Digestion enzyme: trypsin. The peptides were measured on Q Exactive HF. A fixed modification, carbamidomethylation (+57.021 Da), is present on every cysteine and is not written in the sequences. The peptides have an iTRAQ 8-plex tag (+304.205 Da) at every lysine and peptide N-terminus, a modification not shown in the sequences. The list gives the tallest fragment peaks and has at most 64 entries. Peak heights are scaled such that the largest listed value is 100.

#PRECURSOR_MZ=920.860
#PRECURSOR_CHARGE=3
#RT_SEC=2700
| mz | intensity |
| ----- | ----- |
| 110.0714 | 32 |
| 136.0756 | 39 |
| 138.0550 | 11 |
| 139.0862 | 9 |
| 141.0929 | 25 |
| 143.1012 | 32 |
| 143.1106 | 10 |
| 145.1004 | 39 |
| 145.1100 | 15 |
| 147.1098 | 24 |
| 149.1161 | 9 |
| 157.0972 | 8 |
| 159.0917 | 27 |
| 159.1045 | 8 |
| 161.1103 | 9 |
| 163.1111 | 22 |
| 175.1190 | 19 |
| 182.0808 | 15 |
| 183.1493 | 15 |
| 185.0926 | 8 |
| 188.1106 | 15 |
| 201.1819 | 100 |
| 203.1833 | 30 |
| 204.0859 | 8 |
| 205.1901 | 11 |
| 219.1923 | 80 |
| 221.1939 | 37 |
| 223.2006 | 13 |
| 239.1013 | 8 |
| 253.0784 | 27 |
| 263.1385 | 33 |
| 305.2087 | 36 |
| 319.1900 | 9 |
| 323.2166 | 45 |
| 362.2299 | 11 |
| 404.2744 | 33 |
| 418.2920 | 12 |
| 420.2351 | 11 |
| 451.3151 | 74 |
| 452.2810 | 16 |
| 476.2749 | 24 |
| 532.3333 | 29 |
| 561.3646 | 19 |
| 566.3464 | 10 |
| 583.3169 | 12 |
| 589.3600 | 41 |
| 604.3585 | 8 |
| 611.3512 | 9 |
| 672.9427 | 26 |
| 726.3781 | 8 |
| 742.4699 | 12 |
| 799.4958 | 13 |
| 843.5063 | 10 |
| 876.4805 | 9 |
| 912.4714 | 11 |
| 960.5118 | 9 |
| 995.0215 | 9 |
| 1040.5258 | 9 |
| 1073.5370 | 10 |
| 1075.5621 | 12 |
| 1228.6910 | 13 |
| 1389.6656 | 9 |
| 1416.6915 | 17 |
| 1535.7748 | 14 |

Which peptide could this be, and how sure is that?
#1 GNLPLLKPEDAQYFDK, confident

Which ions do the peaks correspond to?
136.0756  immonium Y
362.2299  b(1)
451.3151  y(1)
476.2749  b(2)
561.3646  a(3)
566.3464  y(2)
589.3600  b(3)
672.9427  b(7)^2
799.4958  b(5)
843.5063  b(10)^2
876.4805  y(4)
1075.5621  y(6)
1416.6915  y(9)

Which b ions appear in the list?
b1, b2, b3, b5, b7 and b10.

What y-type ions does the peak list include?
y1, y2, y4, y6 and y9.